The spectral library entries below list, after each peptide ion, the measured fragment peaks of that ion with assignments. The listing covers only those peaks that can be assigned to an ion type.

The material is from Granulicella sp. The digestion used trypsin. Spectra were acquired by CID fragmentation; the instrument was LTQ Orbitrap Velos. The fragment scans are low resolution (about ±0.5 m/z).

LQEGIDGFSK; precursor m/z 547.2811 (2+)
> 225.1/8 [b2-NH3]
> 242.1/20 [b2]
> 371.2/8 [b3]
> 438.2/8 [y4]
> 439.3/2 [y4 isotope]
> 490.7/13 [y9^2+]
> 538.1/16 [parent-H2O^2+]
> 553.3/6 [y5]
> 656.5/3 [b6]
> 666.4/2 [y6]
> 695.4/3 [b7-H2O]
> 723.4/27 [y7]
> 724.4/9 [y7 isotope]
> 834.4/9 [y8-H2O]
> 852.5/100 [y8]
> 853.5/36 [y8 isotope]
> 963.6/4 [y9-NH3]
> 964.5/3 [y9-NH3 isotope]
> 980.5/3 [y9]
How sure: very strong

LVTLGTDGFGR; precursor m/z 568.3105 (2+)
> 185.2/8 [a2]
> 213.1/9 [b2]
> 232.1/3 [y2]
> 296.3/5 [b3-H2O]
> 314.1/10 [b3]
> 399.2/5 [a4]
> 409.2/15 [b4-H2O]
> 427.3/7 [b4]
> 436.2/6 [y4]
> 453.4/18 [y9-H2O^2+]
> 462.3/47 [y9^2+]
> 484.4/5 [b5]
> 551.3/14 [y5]
> 559.4/100 [parent-H2O^2+]
> 652.3/12 [y6]
> 653.4/5 [y6 isotope]
> 682.5/2 [b7-H2O]
> 691.4/7 [y7-H2O]
> 700.5/3 [b7]
> 709.3/59 [y7]
> 710.3/21 [y7 isotope]
> 822.5/16 [y8]
> 823.5/4 [y8 isotope]
> 905.4/8 [y9-H2O]
> 923.5/53 [y9]
> 924.5/20 [y9 isotope]
How sure: very strong

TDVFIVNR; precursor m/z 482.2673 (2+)
> 189.0/4 [a2]
> 217.0/20 [b2]
> 288.1/5 [a3]
> 289.1/11 [y2]
> 316.1/31 [b3]
> 374.3/13 [y6^2+]
> 388.2/55 [y3]
> 389.2/7 [y3 isotope]
> 435.2/9 [a4]
> 445.3/8 [b4-H2O]
> 463.2/22 [b4]
> 464.1/6 [b4 isotope]
> 473.1/15 [parent-H2O^2+]
> 501.3/52 [y4]
> 502.3/8 [y4 isotope]
> 548.2/7 [a5]
> 558.3/9 [b5-H2O]
> 559.4/1 [b5-H2O isotope]
> 576.2/29 [b5]
> 577.4/5 [b5 isotope]
> 648.4/100 [y5]
> 649.4/26 [y5 isotope]
> 675.4/9 [b6]
> 676.4/2 [b6 isotope]
> 747.5/45 [y6]
> 748.4/13 [y6 isotope]
How sure: very strong

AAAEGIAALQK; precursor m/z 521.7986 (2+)
> 214.1/10 [b3]
> 258.1/6 [y2-NH3]
> 275.2/6 [y2]
> 315.3/7 [a4]
> 343.1/26 [b4]
> 388.2/24 [y3]
> 400.2/8 [b5]
> 415.2/3 [y8^2+]
> 450.8/67 [y9^2+]
> 459.3/56 [y4]
> 460.4/6 [y4 isotope]
> 485.3/16 [a6]
> 495.2/17 [b6-H2O]
> 496.3/3 [b6-H2O isotope]
> 512.6/32 [parent-H2O^2+]
> 530.4/81 [y5]
> 531.5/11 [y5 isotope]
> 566.4/7 [b7-H2O]
> 584.3/38 [b7]
> 585.4/3 [b7 isotope]
> 637.3/3 [b8-H2O]
> 643.4/52 [y6]
> 644.4/6 [y6 isotope]
> 655.3/21 [b8]
> 683.4/4 [y7-NH3]
> 700.5/100 [y7]
> 701.5/25 [y7 isotope]
> 768.4/15 [b9]
> 769.5/4 [b9 isotope]
> 829.5/38 [y8]
> 830.5/9 [y8 isotope]
> 896.4/17 [b10]
> 900.6/27 [y9]
> 901.5/6 [y9 isotope]
How sure: very strong